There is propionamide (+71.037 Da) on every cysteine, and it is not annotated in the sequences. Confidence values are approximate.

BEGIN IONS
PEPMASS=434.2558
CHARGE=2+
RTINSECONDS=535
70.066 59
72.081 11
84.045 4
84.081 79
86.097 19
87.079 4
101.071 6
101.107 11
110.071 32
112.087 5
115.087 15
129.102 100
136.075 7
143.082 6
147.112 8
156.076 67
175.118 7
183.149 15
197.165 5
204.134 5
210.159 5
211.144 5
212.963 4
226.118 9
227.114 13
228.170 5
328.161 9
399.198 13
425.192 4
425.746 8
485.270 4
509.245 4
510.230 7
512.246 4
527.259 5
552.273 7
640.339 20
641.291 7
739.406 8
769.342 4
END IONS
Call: KVLQATAH - 99%
Modified residues: none
Calculated monoisotopic mass: 866.4974 Da
Error: -0.4 ppm
Bonds covered: 7 of 7
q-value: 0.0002
Observed mass: 866.497 Da
Specificity: one end was not made by the enzyme
Annotated peaks: Imm-V (72.081) | Imm-Q-17 (84.045) | Imm-K-17 (84.081) | Imm-L/I (86.097) | Imm-Q (101.071) | a(1) (101.107) | Imm-H (110.071) | y(1) (156.076) | b(2)-18 (210.159) | b(2)-17 (211.144) | y(2) (227.114) | b(2) (228.170) | y(3) (328.161) | y(4) (399.198) | p-17^2+ (425.746) | y(5)-18 (509.245) | y(5)-17 (510.230) | y(5) (527.259) | y(6) (640.339) | y(7) (739.406)

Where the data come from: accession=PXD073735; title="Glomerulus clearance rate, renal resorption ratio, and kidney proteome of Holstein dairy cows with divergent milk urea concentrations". Sample: Bos taurus. Recorded for this sample: strain: German Holstein; material: kidney cortex and medulla; medium: total mixed ration, 15% crude protein. Cleaved with trypsin. The instrument was Q Exactive HF.